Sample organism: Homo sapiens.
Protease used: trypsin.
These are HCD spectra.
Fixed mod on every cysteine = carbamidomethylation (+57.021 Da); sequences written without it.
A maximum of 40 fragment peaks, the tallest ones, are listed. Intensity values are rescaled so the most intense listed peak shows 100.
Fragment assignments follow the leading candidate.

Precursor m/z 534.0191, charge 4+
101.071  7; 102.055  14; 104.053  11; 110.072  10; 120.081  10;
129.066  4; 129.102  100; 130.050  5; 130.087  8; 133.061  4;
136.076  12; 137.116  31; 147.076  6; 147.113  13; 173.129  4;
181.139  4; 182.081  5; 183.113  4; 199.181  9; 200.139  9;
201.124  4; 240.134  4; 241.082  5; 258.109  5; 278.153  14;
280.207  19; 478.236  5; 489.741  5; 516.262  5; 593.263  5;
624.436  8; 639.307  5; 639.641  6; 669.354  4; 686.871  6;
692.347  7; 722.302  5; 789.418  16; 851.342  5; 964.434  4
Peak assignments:
* 147.113 = y1
* 278.153 = y2
* 478.236 = y4
* 593.263 = y5
* 722.302 = y6
* 851.342 = y7
* 964.434 = y8
* 516.262 = y17++++
* 200.139 = b2
* 129.102 = y1-H2O
* 130.087 = y1-NH3
* 183.113 = b2-NH3
* 101.071 = imm. Q
* 102.055 = imm. E
* 104.053 = imm. M
Peptide call: AKQEQEAKQKLEEDAEMK 90%
Mods: none
Precursor mass error: +2.5 ppm
Matched intensity: 51%
Source protein: Lupus La protein (SSB, P05455)
Protein's organism: Homo sapiens
Observed mass: 2132.047 Da
Residues the ladder does not order: Q3-K10, A15-E16